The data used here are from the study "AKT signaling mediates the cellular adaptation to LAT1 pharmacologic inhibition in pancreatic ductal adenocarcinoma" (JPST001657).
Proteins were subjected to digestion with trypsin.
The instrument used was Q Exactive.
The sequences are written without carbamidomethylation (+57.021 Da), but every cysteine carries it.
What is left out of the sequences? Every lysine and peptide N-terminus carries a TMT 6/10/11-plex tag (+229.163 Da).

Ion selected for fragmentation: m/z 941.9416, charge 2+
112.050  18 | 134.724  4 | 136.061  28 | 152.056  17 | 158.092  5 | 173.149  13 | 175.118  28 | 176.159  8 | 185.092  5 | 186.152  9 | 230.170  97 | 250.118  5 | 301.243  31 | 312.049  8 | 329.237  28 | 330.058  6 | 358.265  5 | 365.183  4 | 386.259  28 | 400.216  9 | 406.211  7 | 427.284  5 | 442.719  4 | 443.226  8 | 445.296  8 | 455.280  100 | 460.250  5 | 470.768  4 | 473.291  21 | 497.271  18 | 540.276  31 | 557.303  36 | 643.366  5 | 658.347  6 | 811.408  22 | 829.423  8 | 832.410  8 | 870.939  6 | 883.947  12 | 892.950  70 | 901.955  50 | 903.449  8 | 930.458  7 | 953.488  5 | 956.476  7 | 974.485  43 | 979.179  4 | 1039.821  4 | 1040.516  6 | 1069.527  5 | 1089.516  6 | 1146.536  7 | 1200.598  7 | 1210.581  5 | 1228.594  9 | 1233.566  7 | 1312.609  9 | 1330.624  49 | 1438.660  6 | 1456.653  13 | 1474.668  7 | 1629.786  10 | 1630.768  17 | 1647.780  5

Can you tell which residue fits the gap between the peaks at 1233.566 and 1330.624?
The gap comes to 97.058. The residue that fits is proline (P), residue mass 97.053.

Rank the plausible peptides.
VGS(+79.97)PSGDAASSTPPSTR, probability 0.98

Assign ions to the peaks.
y1-NH3 158.092
y1 175.118
internal PS 185.092
whole tag 230.170
a1 301.243
b1 329.237
a2 358.265
b2 386.259
y4-NH3 443.226
b3-H3PO4 455.280
y4 460.250
y5-NH3 540.276
y5 557.303
y6 658.347
b7-H3PO4 811.408
y8 832.410
prec-H3PO4++ 892.950
y9 903.449
b9-H3PO4 953.488
y10-H2O 956.476
y10 974.485
b10-H3PO4 1040.516
y11 1089.516
y12 1146.536
b12-H3PO4 1228.594
y13 1233.566
y14-H2O 1312.609
y14 1330.624
y16-H3PO4 1456.653

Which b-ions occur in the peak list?
b1 and b2.

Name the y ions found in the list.
y1, y4, y5, y6, y8, y9, y10, y11, y12, y13 and y14.

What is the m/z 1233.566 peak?
The peak at m/z 1233.566 is the ion y13, which here means the last 13 residues (SGDAASSTPPSTR), charge 1+.